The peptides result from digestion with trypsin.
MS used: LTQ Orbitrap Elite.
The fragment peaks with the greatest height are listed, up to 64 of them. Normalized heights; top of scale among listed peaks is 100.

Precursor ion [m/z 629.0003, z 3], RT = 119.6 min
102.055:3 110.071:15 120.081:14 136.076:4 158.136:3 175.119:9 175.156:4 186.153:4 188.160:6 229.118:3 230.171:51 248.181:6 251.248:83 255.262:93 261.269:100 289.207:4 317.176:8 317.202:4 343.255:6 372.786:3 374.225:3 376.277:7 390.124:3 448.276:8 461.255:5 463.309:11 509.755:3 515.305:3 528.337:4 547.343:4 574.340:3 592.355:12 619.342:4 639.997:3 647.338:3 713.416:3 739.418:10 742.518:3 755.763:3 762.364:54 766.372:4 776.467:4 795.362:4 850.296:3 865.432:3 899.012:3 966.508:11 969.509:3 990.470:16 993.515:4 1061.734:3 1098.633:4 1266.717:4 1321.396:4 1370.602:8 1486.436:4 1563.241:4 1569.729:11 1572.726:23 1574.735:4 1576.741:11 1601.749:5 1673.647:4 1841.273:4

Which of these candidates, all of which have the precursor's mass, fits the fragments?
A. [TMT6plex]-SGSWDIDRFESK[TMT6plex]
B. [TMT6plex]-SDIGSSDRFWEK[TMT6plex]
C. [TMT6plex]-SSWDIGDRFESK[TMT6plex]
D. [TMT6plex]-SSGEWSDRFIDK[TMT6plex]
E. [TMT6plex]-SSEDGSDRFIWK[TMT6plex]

A, which is [TMT6plex]-SGSWDIDRFESK[TMT6plex]. Matching the b and y ions to the spectrum gives 10 for A, 2 for B, 6 for C, 3 for D and 3 for E.

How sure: 0.99
Fragment assignments: b5 at 762.364, cleaved tag at 230.171, b7 at 990.470, Imm-F at 120.081, y3 at 592.355, y2 at 463.309, y4 at 739.418, y1 at 376.277, b3 at 461.255, y6-NH3 at 993.515, a4 at 619.342, a1 at 289.207, b1 at 317.202, b2 at 374.225, b4 at 647.338, y3-H2O at 574.340, Imm-E at 102.055